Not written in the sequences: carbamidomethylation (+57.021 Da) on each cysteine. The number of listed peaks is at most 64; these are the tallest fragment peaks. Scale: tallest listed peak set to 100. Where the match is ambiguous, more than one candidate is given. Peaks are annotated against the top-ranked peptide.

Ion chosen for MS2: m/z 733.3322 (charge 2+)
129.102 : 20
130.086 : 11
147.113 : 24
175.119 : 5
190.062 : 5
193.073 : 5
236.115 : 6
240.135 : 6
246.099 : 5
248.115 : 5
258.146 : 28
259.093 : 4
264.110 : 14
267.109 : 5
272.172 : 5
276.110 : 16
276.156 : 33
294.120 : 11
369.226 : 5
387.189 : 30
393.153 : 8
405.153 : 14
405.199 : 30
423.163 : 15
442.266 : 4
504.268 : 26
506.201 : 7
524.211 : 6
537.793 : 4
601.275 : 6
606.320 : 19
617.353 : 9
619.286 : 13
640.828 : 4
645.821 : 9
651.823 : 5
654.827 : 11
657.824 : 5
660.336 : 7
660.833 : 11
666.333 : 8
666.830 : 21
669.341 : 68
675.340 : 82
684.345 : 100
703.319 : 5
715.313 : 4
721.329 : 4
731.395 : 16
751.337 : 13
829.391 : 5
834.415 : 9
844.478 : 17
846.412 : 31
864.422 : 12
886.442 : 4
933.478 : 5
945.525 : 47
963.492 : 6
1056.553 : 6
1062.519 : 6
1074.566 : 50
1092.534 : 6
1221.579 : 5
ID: unidentified
Precursor neutral mass: 1464.650 Da

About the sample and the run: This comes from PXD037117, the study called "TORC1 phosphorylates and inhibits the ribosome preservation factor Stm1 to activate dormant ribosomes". The study's record names Saccharomyces cerevisiae and Homo sapiens. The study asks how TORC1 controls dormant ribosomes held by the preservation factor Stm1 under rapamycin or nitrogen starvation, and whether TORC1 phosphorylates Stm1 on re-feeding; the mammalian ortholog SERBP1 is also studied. Experimental condition: extract: phosphopeptides (Fe(III)-IMAC enrichment). Instrument | Orbitrap Fusion Lumos.